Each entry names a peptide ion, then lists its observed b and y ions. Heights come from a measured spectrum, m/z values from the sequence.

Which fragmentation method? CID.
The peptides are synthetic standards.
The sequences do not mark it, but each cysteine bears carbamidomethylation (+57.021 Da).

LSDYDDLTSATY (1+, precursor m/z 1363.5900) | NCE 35
[441.198,15] = y4+
[479.214,32] = b4+
[542.246,38] = y5+
[594.241,100] = b5+
[655.330,59] = y6+
[709.268,229] = b6+
[770.357,25] = y7+
[822.352,426] = b7+
[885.384,25] = y8+
[923.399,459] = b8+
[1010.431,276] = b9+
[1048.447,35] = y9+
[1081.468,999] = b10+
[1163.474,26] = y10+
[1182.516,920] = b11+
[1250.506,10] = y11+

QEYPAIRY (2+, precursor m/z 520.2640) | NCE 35
[182.081,331] = y1+
[258.108,131] = b2+
[310.182,962] = y5++
[338.182,999] = y2+
[391.713,305] = y6++
[421.172,421] = b3+
[429.727,821] = b7++
[451.266,196] = y3+
[456.235,18] = y7++
[589.262,10] = b5+
[619.356,911] = y5+
[702.346,15] = b6+
[782.420,266] = y6+
[858.447,335] = b7+
[911.462,13] = y7+

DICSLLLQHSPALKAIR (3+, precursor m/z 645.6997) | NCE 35
[175.119,1] = y1+
[229.118,28] = b2+
[244.171,8] = y4++
[288.203,11] = y2+
[300.713,5] = y5++
[336.232,4] = y6++
[359.240,23] = y3+
[384.758,51] = y7++
[389.149,37] = b3+
[428.274,38] = y8++
[476.181,16] = b4+
[487.335,74] = y4+
[496.804,41] = y9++
[540.779,79] = b9++
[560.833,45] = y10++
[584.295,14] = b10++
[589.265,110] = b5+
[600.419,68] = y5+
[617.375,180] = y11++
[668.340,8] = b12++
[671.456,24] = y6+
[673.917,170] = y12++
[702.349,45] = b6+
[724.882,14] = b13++
[730.459,185] = y13++
[768.509,76] = y7+
[773.975,311] = y14++
[815.433,23] = b7+
[824.448,19] = b15++
[853.990,999] = y15++
[855.541,63] = y8+
[880.990,18] = b16++
[910.532,5] = y16++
[943.492,8] = b8+
[992.600,31] = y9+
[1080.551,45] = b9+
[1120.659,9] = y10+
[1167.583,11] = b10+
[1233.743,3] = y11+
[1335.673,2] = b12+
[1346.827,1] = y12+
[1448.757,2] = b13+
[1459.911,1] = y13+

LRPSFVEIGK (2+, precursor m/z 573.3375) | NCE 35
[204.134,205] = y2+
[270.192,150] = b2+
[301.176,2] = b5++
[317.218,358] = y3+
[350.711,10] = b6++
[415.232,68] = b7++
[438.745,22] = y8++
[446.261,74] = y4+
[454.277,14] = b4+
[471.774,43] = b8++
[500.285,47] = b9++
[516.795,11] = y9++
[545.329,52] = y5+
[601.346,47] = b5+
[692.398,9] = y6+
[700.414,170] = b6+
[779.430,5] = y7+
[829.457,999] = b7+
[876.483,527] = y8+
[942.541,588] = b8+
[999.562,305] = b9+
[1032.584,1] = y9+